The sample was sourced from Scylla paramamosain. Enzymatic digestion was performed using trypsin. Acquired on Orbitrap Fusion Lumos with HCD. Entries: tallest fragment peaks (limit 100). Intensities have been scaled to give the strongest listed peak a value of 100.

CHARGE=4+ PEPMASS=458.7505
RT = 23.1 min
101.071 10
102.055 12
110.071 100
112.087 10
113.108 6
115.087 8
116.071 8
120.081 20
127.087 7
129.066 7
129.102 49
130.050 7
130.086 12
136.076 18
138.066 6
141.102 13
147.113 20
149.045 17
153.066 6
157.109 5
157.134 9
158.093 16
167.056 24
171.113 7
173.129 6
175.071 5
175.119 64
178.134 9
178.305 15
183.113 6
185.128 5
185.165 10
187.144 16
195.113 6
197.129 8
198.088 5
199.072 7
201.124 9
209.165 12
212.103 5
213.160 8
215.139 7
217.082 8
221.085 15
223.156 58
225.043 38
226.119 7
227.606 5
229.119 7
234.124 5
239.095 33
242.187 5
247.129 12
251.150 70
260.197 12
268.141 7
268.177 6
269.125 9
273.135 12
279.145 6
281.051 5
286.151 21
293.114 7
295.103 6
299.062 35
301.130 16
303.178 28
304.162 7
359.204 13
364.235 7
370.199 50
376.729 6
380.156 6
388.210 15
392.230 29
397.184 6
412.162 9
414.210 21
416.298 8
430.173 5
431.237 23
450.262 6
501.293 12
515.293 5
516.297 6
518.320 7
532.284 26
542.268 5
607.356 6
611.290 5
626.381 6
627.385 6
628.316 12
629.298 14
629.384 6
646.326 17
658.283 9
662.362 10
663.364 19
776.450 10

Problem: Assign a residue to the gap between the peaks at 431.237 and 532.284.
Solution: Between the peaks lies a gap of 101.047, matching threonine (T), for which the residue mass is 101.048.

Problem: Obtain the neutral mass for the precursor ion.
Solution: Using (m/z − 1.00728) × 4, the mass is 1830.973 Da.

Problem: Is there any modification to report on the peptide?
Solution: No.

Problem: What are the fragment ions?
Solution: 110.07 = Imm-H, 251.15 = b2, 175.12 = y1, 223.16 = a2, 370.20 = b3-H2O, 303.18 = y2, 532.28 = y4, 431.24 = y3, 414.21 = y3-NH3, 286.15 = y2-NH3, 646.33 = y5, 158.09 = y1-NH3, 388.21 = b3, 629.30 = y5-NH3, 501.29 = b4, 628.32 = y5-H2O, 102.06 = Imm-E, 112.09 = Imm-R-NH3, 101.07 = Imm-Q, 364.24 = internal-LHL, 629.38 = b5, 157.11 = y1-H2O

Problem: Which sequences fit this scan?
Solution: HLHLKLDSELNTQQR
Match confidence: 0.99
Runners-up: nothing close

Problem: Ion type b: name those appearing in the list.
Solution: b2, b3, b4 and b5.

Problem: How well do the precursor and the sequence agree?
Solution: By calculation the m/z is 458.7498, which means an error of +1.6 ppm.

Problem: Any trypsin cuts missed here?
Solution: Missed after K5; count 1.

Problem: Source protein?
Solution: Discoidal lipoprotein and beta-glucan binding protein (A0A7T1ND56), residues 3935 to 3949; it is shared, with other genes numbering 1.